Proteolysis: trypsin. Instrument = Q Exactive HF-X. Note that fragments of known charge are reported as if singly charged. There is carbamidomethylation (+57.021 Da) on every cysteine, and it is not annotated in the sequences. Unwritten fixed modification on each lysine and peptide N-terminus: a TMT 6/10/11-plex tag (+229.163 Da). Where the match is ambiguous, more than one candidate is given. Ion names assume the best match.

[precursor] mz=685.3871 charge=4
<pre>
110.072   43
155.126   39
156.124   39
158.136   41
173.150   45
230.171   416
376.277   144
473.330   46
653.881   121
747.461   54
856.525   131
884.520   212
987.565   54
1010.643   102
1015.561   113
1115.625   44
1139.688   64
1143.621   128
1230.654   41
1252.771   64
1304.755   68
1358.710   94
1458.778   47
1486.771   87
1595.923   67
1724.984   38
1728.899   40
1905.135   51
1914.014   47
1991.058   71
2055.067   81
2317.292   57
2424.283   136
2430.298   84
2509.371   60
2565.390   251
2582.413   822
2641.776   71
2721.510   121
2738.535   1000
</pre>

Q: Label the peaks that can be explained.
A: y(1) = 376.277, y(4) = 1010.643, y(5) = 1139.688, y(6) = 1252.771, y(9) = 1595.923, b(2) = 747.461, b(3) = 884.520, b(4) = 1015.561, b(5) = 1143.621, b(6) = 1230.654, b(7) = 1358.710, b(8) = 1486.771, b(10) = 1728.899, a(3) = 856.525, a(4) = 987.565, a(5) = 1115.625, a(8) = 1458.778, precursor = 2738.535, Imm-H = 110.072, whole tag = 230.171

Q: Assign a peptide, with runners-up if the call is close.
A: CKHMQSQQLENYKK [99%]

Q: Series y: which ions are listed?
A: y1, y4, y5, y6 and y9.

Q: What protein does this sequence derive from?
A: Dysbindin (DTNBP1, Q96EV8), residues 147 to 160.

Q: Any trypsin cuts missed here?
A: Cleavage was missed after K2 and K13, for a total of 2.

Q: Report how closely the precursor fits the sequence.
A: Taking 685.3868 as the calculated m/z, the error equals +0.5 ppm.